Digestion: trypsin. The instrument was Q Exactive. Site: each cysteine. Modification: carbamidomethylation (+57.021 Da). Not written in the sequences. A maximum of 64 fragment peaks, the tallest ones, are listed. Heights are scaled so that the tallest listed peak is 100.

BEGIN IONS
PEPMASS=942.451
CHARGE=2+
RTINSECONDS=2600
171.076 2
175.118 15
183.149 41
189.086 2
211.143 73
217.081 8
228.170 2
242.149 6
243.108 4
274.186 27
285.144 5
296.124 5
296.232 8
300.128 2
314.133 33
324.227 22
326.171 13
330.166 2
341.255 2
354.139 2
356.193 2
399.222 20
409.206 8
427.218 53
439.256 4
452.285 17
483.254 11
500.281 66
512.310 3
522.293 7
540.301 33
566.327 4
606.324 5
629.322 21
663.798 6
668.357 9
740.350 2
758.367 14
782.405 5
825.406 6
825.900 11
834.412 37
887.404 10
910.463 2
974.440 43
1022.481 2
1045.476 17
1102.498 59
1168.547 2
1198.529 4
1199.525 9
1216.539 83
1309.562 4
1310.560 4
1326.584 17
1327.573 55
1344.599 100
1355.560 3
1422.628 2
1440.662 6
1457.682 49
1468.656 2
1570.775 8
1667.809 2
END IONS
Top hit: LLYCSFCGKSQHEVR, probability 85%
Theoretical neutral mass: 1882.8818 Da
Share of listed intensity explained: 29%
Backbone bonds with an ion: 4 of 14
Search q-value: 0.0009
Order taken from the database: L1-S10, H12-E13
Ions assigned: 1344.599 b11; 1216.539 b10; 1327.573 b11-17; 274.186 y2; 1326.584 b11-18; 175.118 y1; 1199.525 b10-17; 663.798 b11-18^2+; 1198.529 b10-18